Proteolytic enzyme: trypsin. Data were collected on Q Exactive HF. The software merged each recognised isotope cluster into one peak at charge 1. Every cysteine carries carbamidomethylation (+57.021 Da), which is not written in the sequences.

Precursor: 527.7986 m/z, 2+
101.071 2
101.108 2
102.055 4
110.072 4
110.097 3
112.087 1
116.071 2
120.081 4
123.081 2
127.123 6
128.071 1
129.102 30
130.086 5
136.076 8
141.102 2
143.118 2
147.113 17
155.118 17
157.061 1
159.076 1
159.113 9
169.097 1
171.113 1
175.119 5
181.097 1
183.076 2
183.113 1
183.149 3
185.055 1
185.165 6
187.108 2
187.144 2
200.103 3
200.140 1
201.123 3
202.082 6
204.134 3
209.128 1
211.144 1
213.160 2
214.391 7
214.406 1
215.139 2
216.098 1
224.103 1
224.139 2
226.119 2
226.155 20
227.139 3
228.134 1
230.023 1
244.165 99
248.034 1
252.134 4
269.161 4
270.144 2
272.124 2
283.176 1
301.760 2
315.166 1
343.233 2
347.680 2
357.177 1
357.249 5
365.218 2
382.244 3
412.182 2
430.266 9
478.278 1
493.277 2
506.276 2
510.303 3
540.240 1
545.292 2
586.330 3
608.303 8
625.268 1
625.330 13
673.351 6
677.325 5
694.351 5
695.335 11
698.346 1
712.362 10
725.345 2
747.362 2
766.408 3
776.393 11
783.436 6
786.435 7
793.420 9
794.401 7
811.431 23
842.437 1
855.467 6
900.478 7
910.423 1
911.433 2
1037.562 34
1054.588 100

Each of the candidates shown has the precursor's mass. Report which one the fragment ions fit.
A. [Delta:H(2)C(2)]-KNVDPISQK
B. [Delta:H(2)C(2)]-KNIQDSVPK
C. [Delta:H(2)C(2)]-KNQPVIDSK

[Delta:H(2)C(2)]-KNIQDSVPK, candidate B. The number of matched b and y ions is 5 for A, 15 for B and 5 for C.

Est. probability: 90%
Ions assigned: precursor (1054.588), y2 (244.165), y1-H2O (129.102), b7 (811.431), y2-H2O (226.155), b1 (155.118), y1 (147.113), b5 (625.330), b6-NH3 (695.335), b6 (712.362), b7-H2O (793.420), y4 (430.266), int. SV-CO (159.113), b5-NH3 (608.303), y8 (900.478), b7-NH3 (794.401), y7 (786.435), a7 (783.436), a1 (127.123), y6 (673.351), b6-H2O (694.351), y1-NH3 (130.086), b2-NH3 (252.134), b2 (269.161), b4 (510.303), b3 (382.244), y2-NH3 (227.139), int. SV (187.108), b3-NH3 (365.218), imm(K) (101.108), y5 (545.292), y3 (343.233), b4-NH3 (493.277), imm(Q) (101.071), b6-H2O++ (347.680), int. SV-H2O (169.097), int. IQD (357.177), int. NI (228.134), int. NI-CO (200.140)